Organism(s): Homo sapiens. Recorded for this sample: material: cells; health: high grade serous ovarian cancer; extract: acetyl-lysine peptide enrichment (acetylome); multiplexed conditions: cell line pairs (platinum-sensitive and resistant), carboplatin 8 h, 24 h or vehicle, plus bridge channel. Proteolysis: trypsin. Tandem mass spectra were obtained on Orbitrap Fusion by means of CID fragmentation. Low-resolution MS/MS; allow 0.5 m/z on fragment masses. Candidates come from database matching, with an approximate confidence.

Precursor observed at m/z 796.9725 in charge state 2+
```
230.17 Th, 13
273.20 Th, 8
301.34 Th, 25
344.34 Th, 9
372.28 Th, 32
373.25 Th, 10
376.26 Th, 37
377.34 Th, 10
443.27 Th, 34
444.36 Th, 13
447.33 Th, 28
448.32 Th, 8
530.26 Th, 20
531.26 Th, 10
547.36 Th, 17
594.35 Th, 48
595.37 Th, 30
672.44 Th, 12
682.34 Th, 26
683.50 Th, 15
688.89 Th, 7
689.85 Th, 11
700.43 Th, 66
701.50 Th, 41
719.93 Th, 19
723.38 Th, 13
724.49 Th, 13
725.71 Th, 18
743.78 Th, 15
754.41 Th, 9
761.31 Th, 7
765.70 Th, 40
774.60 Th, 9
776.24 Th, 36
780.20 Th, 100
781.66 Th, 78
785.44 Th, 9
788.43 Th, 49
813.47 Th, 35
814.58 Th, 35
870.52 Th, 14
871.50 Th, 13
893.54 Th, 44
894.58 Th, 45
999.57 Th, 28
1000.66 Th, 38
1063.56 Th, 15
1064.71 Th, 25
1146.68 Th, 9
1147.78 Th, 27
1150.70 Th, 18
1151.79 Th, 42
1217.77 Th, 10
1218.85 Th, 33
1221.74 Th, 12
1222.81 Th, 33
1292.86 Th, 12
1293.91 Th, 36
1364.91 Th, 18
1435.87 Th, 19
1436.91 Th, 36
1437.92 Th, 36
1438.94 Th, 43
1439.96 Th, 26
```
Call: (+229.16)-AAASK(+42.01)LGEFAK(+229.16)
Estimated probability: 0.99
Formula: C67[13C]8H123N15[15N]2O20
Calculated mass: 1591.9339 Da
Matched intensity: 39%
Cleavages seen: 10 of 10
Neutral mass: 1591.930 Da
Stretches of unproven order: none
Assigned peaks:
```
230.17 Th, 13 ?
273.20 Th, 8 a1
301.34 Th, 25 b1
344.34 Th, 9 a2
372.28 Th, 32 b2
373.25 Th, 10 b2 isotope
376.26 Th, 37 y1
377.34 Th, 10 y1 isotope
443.27 Th, 34 b3
444.36 Th, 13 b3 isotope
447.33 Th, 28 y2
448.32 Th, 8 y2 isotope
530.26 Th, 20 b4
531.26 Th, 10 ?
547.36 Th, 17 ?
594.35 Th, 48 y3
595.37 Th, 30 ?
672.44 Th, 12 a5
682.34 Th, 26 b5-H2O
683.50 Th, 15 ?
688.89 Th, 7 ?
689.85 Th, 11 ?
700.43 Th, 66 b5
701.50 Th, 41 ?
719.93 Th, 19 ?
723.38 Th, 13 y4
724.49 Th, 13 ?
725.71 Th, 18 ?
743.78 Th, 15 ?
754.41 Th, 9 ?
761.31 Th, 7 ?
765.70 Th, 40 ?
774.60 Th, 9 ?
776.24 Th, 36 ?
780.20 Th, 100 ?
781.66 Th, 78 ?
785.44 Th, 9 ?
788.43 Th, 49 prec-H2O(2+)
813.47 Th, 35 b6
814.58 Th, 35 ?
870.52 Th, 14 b7
871.50 Th, 13 ?
893.54 Th, 44 y6
894.58 Th, 45 ?
999.57 Th, 28 b8
1000.66 Th, 38 ?
1063.56 Th, 15 y7
1064.71 Th, 25 ?
1146.68 Th, 9 b9
1147.78 Th, 27 ?
1150.70 Th, 18 y8
1151.79 Th, 42 ?
1217.77 Th, 10 b10
1218.85 Th, 33 ?
1221.74 Th, 12 y9
1222.81 Th, 33 ?
1292.86 Th, 12 y10
1293.91 Th, 36 ?
1364.91 Th, 18 ?
1435.87 Th, 19 ?
1436.91 Th, 36 ?
1437.92 Th, 36 ?
1438.94 Th, 43 ?
1439.96 Th, 26 ?
```